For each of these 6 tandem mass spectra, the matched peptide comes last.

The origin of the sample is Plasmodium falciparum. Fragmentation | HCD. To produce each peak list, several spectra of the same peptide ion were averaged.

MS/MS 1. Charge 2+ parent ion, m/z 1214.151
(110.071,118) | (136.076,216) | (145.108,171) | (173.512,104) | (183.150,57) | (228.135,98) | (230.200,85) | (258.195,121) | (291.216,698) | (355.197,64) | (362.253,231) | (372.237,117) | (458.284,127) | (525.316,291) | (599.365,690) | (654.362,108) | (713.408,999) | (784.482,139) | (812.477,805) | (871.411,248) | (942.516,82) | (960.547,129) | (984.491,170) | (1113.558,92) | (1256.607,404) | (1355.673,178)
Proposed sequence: [+144.1021]-LNNLNVFLVGSGALGC[+57.0215]EYAK[+144.1021]
Chance of being right: 99%
Explained intensity: 91% | Stretches of unproven order: N3-L4, F7-L8, G10-A13, G15-C16
Labelled peaks:
(110.071,118) = n/a | (136.076,216) = immonium Y | (145.108,171) = tag ion | (173.512,104) = n/a | (183.150,57) = n/a | (228.135,98) = NL internal | (230.200,85) = a1 | (258.195,121) = b1 | (291.216,698) = y1 | (355.197,64) = n/a | (362.253,231) = y2 | (372.237,117) = b2 | (458.284,127) = a3 | (525.316,291) = y3 | (599.365,690) = b4 | (654.362,108) = y4 | (713.408,999) = b5 | (784.482,139) = a6 | (812.477,805) = b6 | (871.411,248) = y6 | (942.516,82) = b7-NH3 | (960.547,129) = n/a | (984.491,170) = y7 | (1113.558,92) = n/a | (1256.607,404) = y11 | (1355.673,178) = y12

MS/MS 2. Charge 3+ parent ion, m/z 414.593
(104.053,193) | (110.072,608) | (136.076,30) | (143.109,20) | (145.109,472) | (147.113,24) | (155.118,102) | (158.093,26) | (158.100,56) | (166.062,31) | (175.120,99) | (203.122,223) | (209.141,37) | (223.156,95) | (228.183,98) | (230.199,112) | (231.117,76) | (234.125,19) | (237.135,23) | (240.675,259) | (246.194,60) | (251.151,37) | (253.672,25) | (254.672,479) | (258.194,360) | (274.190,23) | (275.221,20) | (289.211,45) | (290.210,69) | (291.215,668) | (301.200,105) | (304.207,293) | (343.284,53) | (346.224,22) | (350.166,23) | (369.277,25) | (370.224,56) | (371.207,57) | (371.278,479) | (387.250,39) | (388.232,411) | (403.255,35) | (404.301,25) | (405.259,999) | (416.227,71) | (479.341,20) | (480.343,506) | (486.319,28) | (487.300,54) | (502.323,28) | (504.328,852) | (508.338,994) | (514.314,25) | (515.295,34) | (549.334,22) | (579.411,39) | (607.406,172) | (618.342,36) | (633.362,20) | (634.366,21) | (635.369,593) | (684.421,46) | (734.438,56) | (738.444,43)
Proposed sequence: [+144.1021]-LIHVMVNK[+144.1021]
Chance of being right: 99%
Explained intensity: 85% | Stretches of unproven order: none
Labelled peaks:
(104.053,193) = immonium M | (110.072,608) = immonium H | (136.076,30) = n/a | (143.109,20) = n/a | (145.109,472) = tag ion | (147.113,24) = n/a | (155.118,102) = n/a | (158.093,26) = n/a | (158.100,56) = n/a | (166.062,31) = n/a | (175.120,99) = n/a | (203.122,223) = VM-CO internal | (209.141,37) = HV-CO internal | (223.156,95) = IH-CO internal | (228.183,98) = n/a | (230.199,112) = a1 | (231.117,76) = VM internal | (234.125,19) = n/a | (237.135,23) = HV internal | (240.675,259) = n/a | (246.194,60) = n/a | (251.151,37) = IH internal | (253.672,25) = n/a | (254.672,479) = b3(2+) | (258.194,360) = b1 | (274.190,23) = y1-NH3 | (275.221,20) = n/a | (289.211,45) = n/a | (290.210,69) = n/a | (291.215,668) = y1 | (301.200,105) = n/a | (304.207,293) = b4(2+) | (343.284,53) = a2 | (346.224,22) = n/a | (350.166,23) = n/a | (369.277,25) = n/a | (370.224,56) = n/a | (371.207,57) = n/a | (371.278,479) = b2 | (387.250,39) = y2-H2O | (388.232,411) = y2-NH3 | (403.255,35) = n/a | (404.301,25) = n/a | (405.259,999) = y2 | (416.227,71) = n/a | (479.341,20) = n/a | (480.343,506) = a3 | (486.319,28) = y3-H2O | (487.300,54) = y3-NH3 | (502.323,28) = n/a | (504.328,852) = y3 | (508.338,994) = b3 | (514.314,25) = n/a | (515.295,34) = n/a | (549.334,22) = n/a | (579.411,39) = a4 | (607.406,172) = b4 | (618.342,36) = y4-NH3 | (633.362,20) = n/a | (634.366,21) = n/a | (635.369,593) = y4 | (684.421,46) = n/a | (734.438,56) = y5 | (738.444,43) = b5

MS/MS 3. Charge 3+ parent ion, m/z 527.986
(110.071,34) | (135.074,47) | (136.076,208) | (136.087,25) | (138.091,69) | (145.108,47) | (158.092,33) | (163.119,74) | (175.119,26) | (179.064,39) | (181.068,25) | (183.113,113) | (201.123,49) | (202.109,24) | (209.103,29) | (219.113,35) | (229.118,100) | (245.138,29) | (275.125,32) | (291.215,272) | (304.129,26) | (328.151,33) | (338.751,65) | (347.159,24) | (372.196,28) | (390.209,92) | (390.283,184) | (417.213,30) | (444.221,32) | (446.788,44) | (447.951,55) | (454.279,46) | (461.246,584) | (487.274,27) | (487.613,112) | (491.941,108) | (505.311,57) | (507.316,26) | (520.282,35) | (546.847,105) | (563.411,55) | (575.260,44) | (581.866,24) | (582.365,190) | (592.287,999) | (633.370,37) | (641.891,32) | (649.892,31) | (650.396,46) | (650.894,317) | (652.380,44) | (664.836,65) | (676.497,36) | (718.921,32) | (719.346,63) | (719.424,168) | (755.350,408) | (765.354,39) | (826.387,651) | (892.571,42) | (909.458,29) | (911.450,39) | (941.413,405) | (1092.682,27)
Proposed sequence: [+144.1021]-HHASISELK[+144.1021]K[+144.1021]
Chance of being right: 99%
Explained intensity: 19% | Stretches of unproven order: S4-I5, S6-E7
Labelled peaks:
(110.071,34) = immonium H | (135.074,47) = n/a | (136.076,208) = n/a | (136.087,25) = n/a | (138.091,69) = n/a | (145.108,47) = tag ion | (158.092,33) = n/a | (163.119,74) = n/a | (175.119,26) = n/a | (179.064,39) = n/a | (181.068,25) = n/a | (183.113,113) = n/a | (201.123,49) = n/a | (202.109,24) = n/a | (209.103,29) = n/a | (219.113,35) = n/a | (229.118,100) = n/a | (245.138,29) = n/a | (275.125,32) = n/a | (291.215,272) = y1 | (304.129,26) = n/a | (328.151,33) = n/a | (338.751,65) = y3(2+) | (347.159,24) = n/a | (372.196,28) = n/a | (390.209,92) = n/a | (390.283,184) = n/a | (417.213,30) = n/a | (444.221,32) = n/a | (446.788,44) = y5(2+) | (447.951,55) = n/a | (454.279,46) = n/a | (461.246,584) = n/a | (487.274,27) = n/a | (487.613,112) = n/a | (491.941,108) = n/a | (505.311,57) = n/a | (507.316,26) = n/a | (520.282,35) = n/a | (546.847,105) = y7(2+) | (563.411,55) = y2 | (575.260,44) = n/a | (581.866,24) = n/a | (582.365,190) = y8(2+) | (592.287,999) = n/a | (633.370,37) = n/a | (641.891,32) = y9-H2O(2+) | (649.892,31) = n/a | (650.396,46) = n/a | (650.894,317) = y9(2+) | (652.380,44) = n/a | (664.836,65) = n/a | (676.497,36) = y3 | (718.921,32) = n/a | (719.346,63) = n/a | (719.424,168) = n/a | (755.350,408) = n/a | (765.354,39) = n/a | (826.387,651) = n/a | (892.571,42) = y5 | (909.458,29) = n/a | (911.450,39) = n/a | (941.413,405) = n/a | (1092.682,27) = y7

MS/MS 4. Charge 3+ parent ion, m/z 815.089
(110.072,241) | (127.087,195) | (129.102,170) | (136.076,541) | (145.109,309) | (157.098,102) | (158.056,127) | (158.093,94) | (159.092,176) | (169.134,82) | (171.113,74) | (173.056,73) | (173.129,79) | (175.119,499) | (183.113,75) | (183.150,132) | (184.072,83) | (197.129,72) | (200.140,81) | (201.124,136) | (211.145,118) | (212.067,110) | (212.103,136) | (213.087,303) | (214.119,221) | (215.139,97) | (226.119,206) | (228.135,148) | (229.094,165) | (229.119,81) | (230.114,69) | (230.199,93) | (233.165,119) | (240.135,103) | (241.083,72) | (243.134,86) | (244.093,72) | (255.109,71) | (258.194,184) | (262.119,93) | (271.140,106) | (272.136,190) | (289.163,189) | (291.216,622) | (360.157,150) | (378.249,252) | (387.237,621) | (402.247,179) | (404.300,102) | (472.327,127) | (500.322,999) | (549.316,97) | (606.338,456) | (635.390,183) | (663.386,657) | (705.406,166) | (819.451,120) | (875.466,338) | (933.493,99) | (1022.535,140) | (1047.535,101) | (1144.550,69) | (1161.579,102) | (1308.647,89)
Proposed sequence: [+144.1021]-LEIYPDFIFNNNNVGFINR
Chance of being right: 99%
Explained intensity: 69% | Stretches of unproven order: P5-D6
Labelled peaks:
(110.072,241) = n/a | (127.087,195) = n/a | (129.102,170) = VG-CO internal | (136.076,541) = immonium Y | (145.109,309) = tag ion | (157.098,102) = VG internal | (158.056,127) = n/a | (158.093,94) = y1-NH3 | (159.092,176) = n/a | (169.134,82) = n/a | (171.113,74) = n/a | (173.056,73) = n/a | (173.129,79) = n/a | (175.119,499) = y1 | (183.113,75) = n/a | (183.150,132) = n/a | (184.072,83) = n/a | (197.129,72) = n/a | (200.140,81) = IN-CO internal | (201.124,136) = n/a | (211.145,118) = n/a | (212.067,110) = n/a | (212.103,136) = n/a | (213.087,303) = PD internal | (214.119,221) = NV internal | (215.139,97) = EI-CO internal | (226.119,206) = n/a | (228.135,148) = IN internal | (229.094,165) = NN internal | (229.119,81) = n/a | (230.114,69) = n/a | (230.199,93) = a1 | (233.165,119) = n/a | (240.135,103) = n/a | (241.083,72) = n/a | (243.134,86) = EI internal | (244.093,72) = n/a | (255.109,71) = n/a | (258.194,184) = b1 | (262.119,93) = FN internal | (271.140,106) = NVG internal | (272.136,190) = y2-NH3 | (289.163,189) = y2 | (291.216,622) = n/a | (360.157,150) = PDF internal | (378.249,252) = n/a | (387.237,621) = b2 | (402.247,179) = y3 | (404.300,102) = n/a | (472.327,127) = a3 | (500.322,999) = b3 | (549.316,97) = y4 | (606.338,456) = y5 | (635.390,183) = a4 | (663.386,657) = b4 | (705.406,166) = y6 | (819.451,120) = y7 | (875.466,338) = b6 | (933.493,99) = y8 | (1022.535,140) = b7 | (1047.535,101) = y9 | (1144.550,69) = y10-NH3 | (1161.579,102) = y10 | (1308.647,89) = y11

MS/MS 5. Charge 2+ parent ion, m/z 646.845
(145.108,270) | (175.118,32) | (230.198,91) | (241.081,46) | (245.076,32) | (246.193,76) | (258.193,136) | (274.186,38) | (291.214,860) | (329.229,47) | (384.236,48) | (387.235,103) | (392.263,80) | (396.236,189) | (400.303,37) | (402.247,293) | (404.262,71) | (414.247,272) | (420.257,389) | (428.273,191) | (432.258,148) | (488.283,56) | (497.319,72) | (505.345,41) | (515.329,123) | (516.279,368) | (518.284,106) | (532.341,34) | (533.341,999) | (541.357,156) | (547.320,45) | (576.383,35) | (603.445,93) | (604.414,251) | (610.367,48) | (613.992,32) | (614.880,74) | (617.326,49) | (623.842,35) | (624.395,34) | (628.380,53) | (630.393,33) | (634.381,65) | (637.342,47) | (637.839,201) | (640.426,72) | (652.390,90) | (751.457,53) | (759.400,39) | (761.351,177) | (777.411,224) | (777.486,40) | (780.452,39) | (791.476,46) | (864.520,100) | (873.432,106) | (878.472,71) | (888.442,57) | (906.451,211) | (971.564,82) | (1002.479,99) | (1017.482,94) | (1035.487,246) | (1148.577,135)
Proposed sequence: [+144.1021]-IEEEDIEK[+144.1021]
Chance of being right: 99%
Explained intensity: 59% | Stretches of unproven order: E4-D5
Labelled peaks:
(145.108,270) = tag ion | (175.118,32) = n/a | (230.198,91) = a1 | (241.081,46) = n/a | (245.076,32) = ED internal | (246.193,76) = n/a | (258.193,136) = b1 | (274.186,38) = y1-NH3 | (291.214,860) = y1 | (329.229,47) = n/a | (384.236,48) = n/a | (387.235,103) = b2 | (392.263,80) = n/a | (396.236,189) = n/a | (400.303,37) = n/a | (402.247,293) = y2-H2O | (404.262,71) = n/a | (414.247,272) = n/a | (420.257,389) = y2 | (428.273,191) = n/a | (432.258,148) = n/a | (488.283,56) = a3 | (497.319,72) = n/a | (505.345,41) = n/a | (515.329,123) = y3-H2O | (516.279,368) = b3 | (518.284,106) = n/a | (532.341,34) = n/a | (533.341,999) = y3 | (541.357,156) = n/a | (547.320,45) = n/a | (576.383,35) = n/a | (603.445,93) = n/a | (604.414,251) = n/a | (610.367,48) = n/a | (613.992,32) = n/a | (614.880,74) = n/a | (617.326,49) = n/a | (623.842,35) = n/a | (624.395,34) = n/a | (628.380,53) = n/a | (630.393,33) = n/a | (634.381,65) = n/a | (637.342,47) = n/a | (637.839,201) = p-H2O(2+) | (640.426,72) = n/a | (652.390,90) = n/a | (751.457,53) = n/a | (759.400,39) = y5-H2O | (761.351,177) = n/a | (777.411,224) = y5 | (777.486,40) = n/a | (780.452,39) = n/a | (791.476,46) = n/a | (864.520,100) = n/a | (873.432,106) = b6 | (878.472,71) = n/a | (888.442,57) = y6-H2O | (906.451,211) = y6 | (971.564,82) = n/a | (1002.479,99) = b7 | (1017.482,94) = y7-H2O | (1035.487,246) = y7 | (1148.577,135) = n/a

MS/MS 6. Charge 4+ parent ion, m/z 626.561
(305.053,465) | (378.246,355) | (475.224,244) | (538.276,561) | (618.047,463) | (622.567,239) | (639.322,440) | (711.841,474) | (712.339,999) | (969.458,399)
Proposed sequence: [+144.1021]-K[+144.1021]SNM[+15.9949]ESVNNNINNTTC[+57.0215]SK[+144.1021]
Chance of being right: 90%
Explained intensity: 61% | Stretches of unproven order: K1-V7, I11-T14, S17-K18
Labelled peaks:
(305.053,465) = n/a | (378.246,355) = y2 | (475.224,244) = n/a | (538.276,561) = y3 | (618.047,463) = n/a | (622.567,239) = n/a | (639.322,440) = y4 | (711.841,474) = b10(2+) | (712.339,999) = y11(2+) | (969.458,399) = n/a